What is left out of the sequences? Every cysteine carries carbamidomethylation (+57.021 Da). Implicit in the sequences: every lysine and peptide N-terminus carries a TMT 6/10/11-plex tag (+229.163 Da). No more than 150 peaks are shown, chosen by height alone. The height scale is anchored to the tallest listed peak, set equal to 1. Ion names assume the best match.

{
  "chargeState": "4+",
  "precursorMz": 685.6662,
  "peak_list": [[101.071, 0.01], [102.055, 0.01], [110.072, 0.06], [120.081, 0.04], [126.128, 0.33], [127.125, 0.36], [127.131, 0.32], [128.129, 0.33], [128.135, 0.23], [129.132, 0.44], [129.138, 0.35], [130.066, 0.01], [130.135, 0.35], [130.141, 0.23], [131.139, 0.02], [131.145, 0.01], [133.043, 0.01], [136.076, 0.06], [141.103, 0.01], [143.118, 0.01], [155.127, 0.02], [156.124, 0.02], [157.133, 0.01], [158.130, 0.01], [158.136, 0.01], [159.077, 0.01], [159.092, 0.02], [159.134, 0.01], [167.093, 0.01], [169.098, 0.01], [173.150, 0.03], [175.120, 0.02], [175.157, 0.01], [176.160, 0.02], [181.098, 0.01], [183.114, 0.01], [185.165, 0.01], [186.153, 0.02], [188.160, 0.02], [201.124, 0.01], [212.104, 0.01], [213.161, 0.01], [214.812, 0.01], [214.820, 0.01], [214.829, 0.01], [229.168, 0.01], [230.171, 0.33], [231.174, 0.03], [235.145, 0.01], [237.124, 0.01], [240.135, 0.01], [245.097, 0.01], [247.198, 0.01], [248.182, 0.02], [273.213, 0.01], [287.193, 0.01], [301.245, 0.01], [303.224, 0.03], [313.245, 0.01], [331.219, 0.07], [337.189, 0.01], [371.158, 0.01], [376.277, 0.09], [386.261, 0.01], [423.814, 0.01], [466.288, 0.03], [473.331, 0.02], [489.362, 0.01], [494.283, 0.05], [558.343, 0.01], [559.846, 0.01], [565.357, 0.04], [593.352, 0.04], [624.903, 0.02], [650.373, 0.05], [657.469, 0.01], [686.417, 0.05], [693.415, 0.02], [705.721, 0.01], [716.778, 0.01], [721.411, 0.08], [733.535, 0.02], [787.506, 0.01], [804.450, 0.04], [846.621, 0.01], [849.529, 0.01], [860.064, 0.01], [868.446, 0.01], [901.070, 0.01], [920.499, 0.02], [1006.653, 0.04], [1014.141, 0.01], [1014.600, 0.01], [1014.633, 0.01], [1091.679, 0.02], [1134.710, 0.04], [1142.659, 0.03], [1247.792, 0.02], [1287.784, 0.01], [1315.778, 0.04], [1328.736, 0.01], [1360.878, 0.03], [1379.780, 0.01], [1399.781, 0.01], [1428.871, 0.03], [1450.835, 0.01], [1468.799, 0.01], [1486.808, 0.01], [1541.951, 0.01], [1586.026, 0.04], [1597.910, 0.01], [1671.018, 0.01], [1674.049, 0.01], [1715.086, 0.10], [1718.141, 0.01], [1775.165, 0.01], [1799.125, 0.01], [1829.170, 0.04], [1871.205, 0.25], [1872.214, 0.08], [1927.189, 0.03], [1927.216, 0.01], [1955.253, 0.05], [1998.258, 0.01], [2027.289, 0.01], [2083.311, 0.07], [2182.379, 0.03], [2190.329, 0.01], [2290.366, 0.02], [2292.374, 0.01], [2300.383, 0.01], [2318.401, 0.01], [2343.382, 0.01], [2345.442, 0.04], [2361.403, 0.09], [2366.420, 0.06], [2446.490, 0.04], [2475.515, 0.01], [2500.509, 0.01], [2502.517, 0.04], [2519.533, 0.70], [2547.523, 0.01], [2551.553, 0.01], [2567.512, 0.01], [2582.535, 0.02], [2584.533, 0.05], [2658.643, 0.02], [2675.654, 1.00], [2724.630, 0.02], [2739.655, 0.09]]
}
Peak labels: 376.277 -> y1; 733.535 -> y2; 846.621 -> y3; 423.814 -> y3++; 1006.653 -> y4; 1134.710 -> y5; 1247.792 -> y6; 1360.878 -> y7; 1718.141 -> y8; 1775.165 -> y9; 331.219 -> b1; 494.283 -> b2; 593.352 -> b3; 650.373 -> b4; 721.411 -> b5; 868.446 -> b6; 1379.780 -> b9; 1955.253 -> y11-CH4SO; 2083.311 -> y13-CH4SO; 2182.379 -> y14-CH4SO; 2345.442 -> y15-CH4SO; 804.450 -> b6-CH4SO; 1315.778 -> b9-CH4SO; 1428.871 -> b10-CH4SO; 1541.951 -> b11-CH4SO; 2300.383 -> b15-CH4SO; 303.224 -> a1; 466.288 -> a2; 565.357 -> a3; 693.415 -> a5; 2739.655 -> parent; 101.071 -> Imm-Q; 133.043 -> Imm-C(cam); 136.076 -> Imm-Y; 230.171 -> whole tag; 126.128 -> reporter ion; 127.125 -> reporter ion; 127.131 -> reporter ion; 128.129 -> reporter ion; 128.135 -> reporter ion; 129.132 -> reporter ion; 129.138 -> reporter ion; 130.135 -> reporter ion; 130.141 -> reporter ion; 131.139 -> reporter ion; 131.145 -> reporter ion; 231.174 -> whole tag 13C
Peptide call: TYVGAM(ox)PGKIIQCLKK (prob. 0.99)
Mods: oxidation on M6
Error: -0.2 ppm
Explained intensity: 55%
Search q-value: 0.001
Protein: Lon protease homolog, mitochondrial (LONP1, P36776)
Position in protein: 564-579
Protein's organism: Homo sapiens
Precursor neutral mass: 2738.636 Da
Residues whose order the peaks leave open: none

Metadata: In terms of species, the sample is from Homo sapiens. The sample: strain: iPSC line with NKX2-1 GFP and SFTPC tdTomato reporters; material: iPSC-derived alveolar epithelial type 2 cells; genotype: doxycycline-inducible KRAS G12D in AAVS1; extract: whole proteome; tmt mix: doxycycline vs vehicle. Protease: trypsin. Analysis was carried out on Q Exactive HF-X. The software merged each recognised isotope cluster into one peak at charge 1.